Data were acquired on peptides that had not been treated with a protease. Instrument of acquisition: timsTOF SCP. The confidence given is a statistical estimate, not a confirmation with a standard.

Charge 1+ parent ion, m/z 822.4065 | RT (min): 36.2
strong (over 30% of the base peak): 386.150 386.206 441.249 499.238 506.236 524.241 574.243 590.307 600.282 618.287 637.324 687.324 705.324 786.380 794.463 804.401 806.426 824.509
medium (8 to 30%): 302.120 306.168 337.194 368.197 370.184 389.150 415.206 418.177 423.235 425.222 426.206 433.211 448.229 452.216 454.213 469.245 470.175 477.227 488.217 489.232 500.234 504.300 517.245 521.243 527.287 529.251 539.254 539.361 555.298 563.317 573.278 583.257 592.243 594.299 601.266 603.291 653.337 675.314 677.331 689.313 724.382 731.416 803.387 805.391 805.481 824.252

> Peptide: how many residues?
It has 8 residues.

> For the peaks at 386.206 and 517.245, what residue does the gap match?
Here the gap is 131.039, a match for methionine (M) with its residue mass of 131.040.

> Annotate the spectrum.
306.168 -> y3 +TSV | 524.241 -> y5 +SM | 637.324 -> y6 +I | 386.206 -> b4 | 517.245 -> b5 +M | 618.287 -> b6 +T | 705.324 -> b7 +S | 506.236 -> y5-H2O | 368.197 -> b4-H2O | 499.238 -> b5-H2O | 600.282 -> b6-H2O | 601.266 -> b6-NH3 | 687.324 -> b7-H2O | 590.307 -> a6 | 677.331 -> a7 | 804.401 -> prec-H2O | 805.391 -> prec-NH3 | 433.211 -> internal ISMT | 500.234 -> b5-H2O isotope

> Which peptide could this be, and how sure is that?
GQISMTSV (0.99)

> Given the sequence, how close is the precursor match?
Against the calculated m/z of 822.4026, the error is +4.8 ppm.

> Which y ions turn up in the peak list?
y3, y5 and y6.

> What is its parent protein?
Nuclear receptor coactivator 2 (NCOA2, Q15596), residues 1409 to 1416.

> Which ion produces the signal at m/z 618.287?
What appears at m/z 618.287 is b6, namely the first 6 residues (GQISMT), charge 1+.